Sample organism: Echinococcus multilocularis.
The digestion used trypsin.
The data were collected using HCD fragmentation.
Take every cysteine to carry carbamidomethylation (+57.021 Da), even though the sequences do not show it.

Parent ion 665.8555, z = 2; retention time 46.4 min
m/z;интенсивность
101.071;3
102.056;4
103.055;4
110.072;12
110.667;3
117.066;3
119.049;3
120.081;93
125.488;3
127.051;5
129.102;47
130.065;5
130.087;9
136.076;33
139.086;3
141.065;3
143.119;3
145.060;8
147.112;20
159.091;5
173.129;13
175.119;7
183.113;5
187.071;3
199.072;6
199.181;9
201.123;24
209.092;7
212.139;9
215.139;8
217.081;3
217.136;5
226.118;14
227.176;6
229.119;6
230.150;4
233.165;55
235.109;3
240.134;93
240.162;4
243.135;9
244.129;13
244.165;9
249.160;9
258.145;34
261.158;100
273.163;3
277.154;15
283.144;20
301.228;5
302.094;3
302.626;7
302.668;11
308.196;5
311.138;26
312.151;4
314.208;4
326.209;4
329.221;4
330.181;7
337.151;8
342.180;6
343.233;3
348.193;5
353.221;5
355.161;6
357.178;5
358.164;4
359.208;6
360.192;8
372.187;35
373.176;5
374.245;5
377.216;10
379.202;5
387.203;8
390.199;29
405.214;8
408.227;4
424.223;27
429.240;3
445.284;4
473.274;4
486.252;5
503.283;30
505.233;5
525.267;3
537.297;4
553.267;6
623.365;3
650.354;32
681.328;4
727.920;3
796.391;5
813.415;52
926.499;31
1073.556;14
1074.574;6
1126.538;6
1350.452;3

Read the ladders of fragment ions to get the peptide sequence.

The precursor at m/z 665.8555 with charge 2+ has a neutral mass of 1329.696 Da.

The y ions, taken from the C-terminus, build up from water plus a proton (19.018):
y1 147.112: +128.094 = K
y2 261.158: +114.046 = N
y3 390.199: +129.041 = E
y4 503.283: +113.084 = L/I
y5 650.354: +147.071 = F
y6 813.415: +163.061 = Y
y7 926.499: +113.084 = L/I
y8 1073.556: +147.057 = F
MH+ minus the last y ion: 257.15 = tentatively E + K, or R + T, order unknown

b-ion ladder, read starting at the N-terminus, from a single proton (1.007):
b2 145.060: +144.053 = tentatively G + S, order unknown
b3 258.145: +113.085 = L/I
b4 405.214: +147.069 = F

Result: (144.053 Da)LFLYFLENK, incomplete where a mass is shown. Any L could be I.

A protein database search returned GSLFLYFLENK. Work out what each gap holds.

144.053 Da is GS, whose residues add up to 144.053.
Whole peptide: calculated 1329.697 Da, measured 1329.696.

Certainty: firm, 99%
What each peak is: [(102.056, "imm E"), (117.066, "a2"), (120.081, "imm F"), (127.051, "b2-H2O"), (129.102, "y1-H2O"), (130.087, "y1-NH3"), (136.076, "imm Y"), (145.060, "b2"), (147.112, "y1"), (173.129, "int. SL-CO"), (183.113, "int. SL-H2O"), (201.123, "int. SL"), (215.139, "int. LE-CO"), (230.150, "a3"), (240.134, "b3-H2O"), (243.135, "int. LE"), (244.129, "y2-NH3"), (249.160, "int. LY-CO"), (258.145, "b3"), (261.158, "y2"), (277.154, "int. LY"), (283.144, "int. YF-CO"), (311.138, "int. YF"), (330.181, "int. SLF-H2O"), (348.193, "int. SLF"), (357.178, "int. LEN"), (372.187, "y3-H2O"), (373.176, "y3-NH3"), (374.245, "int. LFL"), (377.216, "a4"), (387.203, "b4-H2O"), (390.199, "y3"), (405.214, "b4"), (424.223, "int. FLY"), (486.252, "y4-NH3"), (503.283, "y4"), (537.297, "y8^2+"), (553.267, "int. YFLE"), (650.354, "y5"), (796.391, "y6-NH3"), (813.415, "y6"), (926.499, "y7"), (1073.556, "y8")]